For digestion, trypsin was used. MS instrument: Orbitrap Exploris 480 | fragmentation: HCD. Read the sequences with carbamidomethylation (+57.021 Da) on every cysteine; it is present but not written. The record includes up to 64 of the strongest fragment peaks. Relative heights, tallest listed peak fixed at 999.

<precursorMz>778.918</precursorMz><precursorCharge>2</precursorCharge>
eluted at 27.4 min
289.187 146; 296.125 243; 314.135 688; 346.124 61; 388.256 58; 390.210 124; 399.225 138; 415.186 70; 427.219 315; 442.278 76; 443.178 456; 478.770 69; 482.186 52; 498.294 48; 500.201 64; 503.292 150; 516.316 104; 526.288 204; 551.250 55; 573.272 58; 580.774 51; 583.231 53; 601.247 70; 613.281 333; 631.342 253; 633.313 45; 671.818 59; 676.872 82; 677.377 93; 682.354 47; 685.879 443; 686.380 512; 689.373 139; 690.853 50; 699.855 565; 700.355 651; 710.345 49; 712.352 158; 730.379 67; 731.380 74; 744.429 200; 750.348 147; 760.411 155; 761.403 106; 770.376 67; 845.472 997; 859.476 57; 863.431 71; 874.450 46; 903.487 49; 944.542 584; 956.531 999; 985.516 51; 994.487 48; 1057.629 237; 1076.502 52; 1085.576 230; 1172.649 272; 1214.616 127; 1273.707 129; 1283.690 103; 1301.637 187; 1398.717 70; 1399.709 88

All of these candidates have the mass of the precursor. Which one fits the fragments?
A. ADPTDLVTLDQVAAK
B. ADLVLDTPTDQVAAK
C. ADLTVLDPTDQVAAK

A - ADPTDLVTLDQVAAK.

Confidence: highly likely, 90%
Identified fragments: 289.187 = y3+ +AAK, 388.256 = y4+ +V, 516.316 = y5+ +Q, 631.342 = y6+ +D, 744.429 = y7+ +L, 845.472 = y8+ +T, 944.542 = y9+ +V, 1057.629 = y10+ +L, 1172.649 = y11+ +D, 1273.707 = y12+ +T, 685.879 = y13++ +P, 500.201 = b5+, 613.281 = b6+ +L, 712.352 = b7+ +V, 676.872 = y13-H2O++, 677.377 = y13-NH3++, 482.186 = b5-H2O+, 296.125 = internal DPT-H2O, 314.135 = internal DPT, 427.219 = internal PTDL, 526.288 = internal PTDLV, 686.380 = y13++ M+1